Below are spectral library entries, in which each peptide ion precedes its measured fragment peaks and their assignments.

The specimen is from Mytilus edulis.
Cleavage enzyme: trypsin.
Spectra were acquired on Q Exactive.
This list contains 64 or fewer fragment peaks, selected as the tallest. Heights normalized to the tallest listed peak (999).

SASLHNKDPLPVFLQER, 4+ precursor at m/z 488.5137
pk 136.075 66
pk 143.117 123
pk 147.112 80
pk 158.092 76 <y1-NH3>
pk 159.076 132 <b2>
pk 169.133 198 <int PV-CO>
pk 171.112 69
pk 173.128 71 <int SL-CO>
pk 175.118 242 <y1>
pk 183.148 154 <int PL-CO>
pk 185.164 96
pk 197.128 109 <int PV>
pk 201.123 76 <int SL>
pk 211.143 55 <int PL>
pk 228.096 51 <b3-H2O>
pk 229.117 50
pk 233.164 117
pk 246.105 63 <b3>
pk 260.196 112
pk 269.124 60
pk 287.132 55 <y2-NH3>
pk 304.160 119 <y2>
pk 338.180 55 <int SLH>
pk 378.208 60
pk 387.715 70
pk 396.702 92
pk 397.179 80
pk 414.207 76 <y3-H2O>
pk 415.192 164 <y3-NH3>
pk 432.219 595 <y3>
pk 434.267 56
pk 468.256 57 <a5>
pk 475.736 226 <b9^2>
pk 496.246 77 <b5>
pk 510.268 55
pk 518.281 125
pk 523.286 53
pk 524.264 60
pk 528.276 54 <y4-NH3>
pk 532.279 111 <b10^2>
pk 545.303 714 <y4>
pk 547.347 115
pk 559.304 80
pk 566.807 123
pk 580.804 68 <b11^2>
pk 592.281 82 <b6-H2O>
pk 610.292 70 <b6>
pk 616.341 66
pk 675.343 69 <y5-NH3>
pk 677.343 65
pk 692.370 999 <y5>
pk 695.347 55
pk 705.360 58
pk 707.373 335
pk 765.411 248
pk 791.440 178 <y6>
pk 792.416 116
pk 806.442 197
pk 835.406 63 <b8-H2O>
pk 853.415 182 <b8>
pk 864.445 60
pk 888.490 252 <y7>
pk 950.465 82 <b9>
pk 1063.546 84 <b10>
Confidence: very strong

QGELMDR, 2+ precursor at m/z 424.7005
pk 70.065 122
pk 72.081 66
pk 74.060 24
pk 83.061 73
pk 84.045 184 <Imm-E-H2O>
pk 84.081 119
pk 86.097 999 <Imm-L/I>
pk 101.071 59 <a1>
pk 102.055 109 <Imm-E>
pk 104.053 35 <Imm-M>
pk 110.071 59
pk 112.087 31 <Imm-R-NH3>
pk 116.071 21
pk 120.081 33
pk 129.102 143
pk 130.050 43
pk 130.086 43
pk 133.043 40
pk 136.075 633
pk 140.081 72
pk 141.065 49
pk 147.112 78
pk 158.056 12
pk 158.092 44 <a2>
pk 168.076 92 <b2-H2O>
pk 169.060 64 <b2-NH3>
pk 171.076 26
pk 175.118 310 <y1>
pk 181.097 63
pk 187.143 13
pk 197.128 58
pk 230.148 39
pk 233.091 23
pk 234.090 13
pk 240.133 24
pk 247.074 12 <int MD>
pk 248.160 174
pk 249.159 203
pk 262.084 21
pk 273.118 41 <y2-NH3>
pk 290.145 138 <y2>
pk 297.119 56 <b3-H2O>
pk 298.102 46 <b3-NH3>
pk 299.138 53
pk 324.099 49
pk 327.132 30
pk 334.138 31
pk 365.181 46
pk 390.179 27
pk 404.156 12 <y3-NH3>
pk 408.190 153
pk 410.200 32 <b4-H2O>
pk 415.694 208 <precursor-H2O^2>
pk 421.185 289 <y3>
pk 484.322 26
pk 487.163 26
pk 534.269 168 <y4>
pk 571.253 204
pk 573.251 22
pk 645.301 36 <y5-H2O>
pk 656.270 25 <b6-H2O>
pk 663.309 76 <y5>
pk 720.331 63 <y6>
pk 734.314 72
Confidence: very strong

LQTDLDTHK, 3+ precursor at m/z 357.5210
pk 83.061 23
pk 84.045 85 <Imm-Q-NH3>
pk 84.081 138 <Imm-K-NH3>
pk 86.097 999 <Imm-L/I>
pk 88.039 73 <Imm-D>
pk 101.071 45 <Imm-Q>
pk 110.071 243 <Imm-H>
pk 120.081 28
pk 129.066 30
pk 129.102 81 <y1-H2O>
pk 130.086 60 <y1-NH3>
pk 131.118 130
pk 136.076 17
pk 140.070 58
pk 147.113 89 <y1>
pk 156.076 50
pk 159.091 23
pk 171.076 50
pk 175.119 38
pk 184.108 17 <y3-H2O^2>
pk 185.092 45
pk 189.087 53 <int TD-CO>
pk 193.113 27 <y3^2>
pk 195.073 36
pk 201.123 61 <int DL-CO>
pk 208.097 35
pk 212.103 22
pk 213.085 19
pk 217.082 57 <int TD>
pk 225.123 50 <b2-NH3>
pk 229.118 28 <int DL>
pk 231.112 23
pk 239.113 94 <int TH>
pk 242.149 81 <b2>
pk 244.165 82
pk 257.124 29
pk 258.156 20
pk 266.161 64 <y2-H2O>
pk 271.152 22
pk 272.123 20
pk 284.172 105 <y2>
pk 307.169 24 <y5^2>
pk 310.106 27
pk 315.685 24
pk 327.129 21
pk 336.128 23 <int DTH-H2O>
pk 354.140 31 <int DTH>
pk 364.681 28 <y6^2>
pk 367.208 18 <y3-H2O>
pk 371.238 21
pk 372.149 20
pk 385.218 118 <y3>
pk 440.215 17 <b4-H2O>
pk 461.222 23
pk 461.716 18
pk 470.228 28 <y8-H2O^2>
pk 470.723 48 <y8-NH3^2>
pk 482.235 58 <y4-H2O>
pk 483.231 18
pk 500.246 162 <y4>
pk 555.238 34
pk 595.319 20 <y5-H2O>
pk 613.330 83 <y5>
pk 728.356 73 <y6>
Confidence: very strong

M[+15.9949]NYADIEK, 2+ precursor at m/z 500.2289
pk 70.065 175
pk 72.081 78
pk 74.061 105
pk 84.045 97 <Imm-E-H2O>
pk 84.081 414 <Imm-K-NH3>
pk 86.097 388 <Imm-L/I>
pk 87.055 29 <Imm-N>
pk 89.071 25
pk 101.071 89
pk 102.055 84 <Imm-E>
pk 104.053 129 <Imm-M>
pk 110.071 999
pk 120.080 70
pk 129.102 376 <y1-H2O>
pk 130.086 252 <y1-NH3>
pk 136.076 102 <Imm-Y>
pk 138.066 51
pk 147.112 264 <y1>
pk 153.066 24
pk 166.061 29
pk 173.128 27
pk 175.119 102
pk 178.133 54
pk 181.060 48
pk 197.128 27
pk 198.087 23 <b2-CH4SO>
pk 201.123 49
pk 215.138 53
pk 217.063 80
pk 220.107 47
pk 223.154 306
pk 226.118 29
pk 237.134 69
pk 240.133 26
pk 243.134 90
pk 251.150 308
pk 258.144 84 <y2-H2O>
pk 262.084 61 <b2>
pk 262.138 167
pk 276.155 97 <y2>
pk 288.100 36
pk 339.164 29
pk 344.124 26
pk 350.133 74 <int YAD>
pk 357.177 27
pk 362.182 123
pk 380.192 97
pk 385.255 152
pk 389.237 64 <y3>
pk 393.178 78
pk 460.213 26
pk 493.276 85
pk 504.268 82 <y4>
pk 507.221 72
pk 564.284 26
pk 575.302 127 <y5>
pk 607.320 120
pk 620.307 26
pk 731.338 23
pk 738.364 98 <y6>
pk 749.348 97
pk 764.387 110
pk 853.380 25
pk 862.431 120
Confidence: strong

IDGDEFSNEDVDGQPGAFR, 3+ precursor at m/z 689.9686
pk 143.117 29
pk 155.081 47 <int PG>
pk 158.092 24 <y1-NH3>
pk 171.112 26
pk 173.055 68 <int DG>
pk 175.118 120 <y1>
pk 185.055 16
pk 186.087 32 <int GQ>
pk 187.107 39 <int DV-CO>
pk 190.082 21
pk 199.180 56
pk 201.123 46 <a2>
pk 202.081 35 <int SN>
pk 215.101 51 <int DV>
pk 216.097 24 <int NE-CO>
pk 226.118 76 <int QP>
pk 227.065 25 <int DE-H2O>
pk 227.174 25
pk 229.117 43 <b2>
pk 244.091 45 <int NE>
pk 245.074 54 <int DE>
pk 274.152 118 <y5^2>
pk 284.195 37
pk 288.082 48 <int DGD>
pk 299.169 16
pk 301.114 38 <int DGQ>
pk 302.097 15 <int GDE>
pk 305.159 41 <y2-NH3>
pk 314.097 16
pk 322.185 34 <y2>
pk 345.191 42
pk 359.117 27 <int NED>
pk 371.237 42
pk 373.186 27 <int PGAF>
pk 401.166 46 <b4>
pk 417.123 81 <int DGDE>
pk 429.124 30
pk 446.150 41 <int SNED>
pk 450.244 181 <y4>
pk 530.206 24 <b5>
pk 530.275 103 <y5-NH3>
pk 547.297 999 <y5>
pk 564.193 51
pk 576.195 25
pk 593.218 30
pk 658.330 34 <y6-NH3>
pk 659.245 22
pk 675.357 38 <y6>
pk 677.268 37 <b6>
pk 715.352 37 <y7-NH3>
pk 732.375 256 <y7>
pk 829.388 25 <y8-H2O>
pk 830.382 51 <y8-NH3>
pk 847.404 272 <y8>
pk 860.431 28
pk 861.434 30
pk 878.350 29 <b8>
pk 946.468 59 <y9>
pk 958.920 26
pk 988.546 25
pk 1008.512 44
pk 1061.506 57 <y10>
pk 1122.422 67 <b10>
pk 1123.399 44
Confidence: very strong